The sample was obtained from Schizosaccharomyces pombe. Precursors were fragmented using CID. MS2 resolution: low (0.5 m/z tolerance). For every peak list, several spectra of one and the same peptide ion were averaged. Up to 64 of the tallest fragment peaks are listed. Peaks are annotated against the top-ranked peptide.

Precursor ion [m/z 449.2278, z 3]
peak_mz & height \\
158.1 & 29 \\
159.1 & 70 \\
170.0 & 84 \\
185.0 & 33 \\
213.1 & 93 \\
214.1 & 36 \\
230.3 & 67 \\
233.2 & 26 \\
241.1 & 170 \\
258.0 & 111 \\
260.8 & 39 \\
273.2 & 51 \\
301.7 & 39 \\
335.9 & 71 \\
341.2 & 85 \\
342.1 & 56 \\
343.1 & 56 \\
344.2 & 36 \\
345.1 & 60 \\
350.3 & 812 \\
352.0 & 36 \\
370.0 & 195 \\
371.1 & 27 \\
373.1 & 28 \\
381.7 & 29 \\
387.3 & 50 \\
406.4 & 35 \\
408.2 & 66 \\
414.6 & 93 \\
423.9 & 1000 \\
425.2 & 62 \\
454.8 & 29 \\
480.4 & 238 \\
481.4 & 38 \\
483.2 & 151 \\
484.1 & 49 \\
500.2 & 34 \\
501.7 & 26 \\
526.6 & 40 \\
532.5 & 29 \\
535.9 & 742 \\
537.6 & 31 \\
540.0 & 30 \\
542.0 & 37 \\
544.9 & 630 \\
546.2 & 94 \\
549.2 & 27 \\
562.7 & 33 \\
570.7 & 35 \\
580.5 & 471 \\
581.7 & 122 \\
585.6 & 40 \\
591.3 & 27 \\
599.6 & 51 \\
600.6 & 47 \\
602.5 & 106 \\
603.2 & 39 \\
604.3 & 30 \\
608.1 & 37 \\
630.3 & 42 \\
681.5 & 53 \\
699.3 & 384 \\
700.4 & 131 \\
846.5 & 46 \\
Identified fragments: 408.2 y(4)+, 602.5 y(6)+ +GH, 301.7 y(6)++, 699.3 y(7)+ +P, 350.3 y(7)++, 846.5 y(8)+ +F, 423.9 y(8)++, 480.4 y(9)++ +L, 544.9 y(10)++ +E, 580.5 y(11)++ +A, 258.0 b(2)+ +WA, 500.2 b(4)+ +EL, 535.9 y(10)-H2O++, 700.4 y(7)+ isotope
Assignment: WAELFPGHGFGK
Probability correct: 99%
Other candidates: none in contention
Modifications: none | Chemical formula: C66H88N16O15 | Bond coverage: 7 of 11 | From protein: Uncharacterized methyltransferase-like C25B8.10 (SPAC25B8.10, Q9UTA8) | Order taken from the database: G7-H8, G9-K12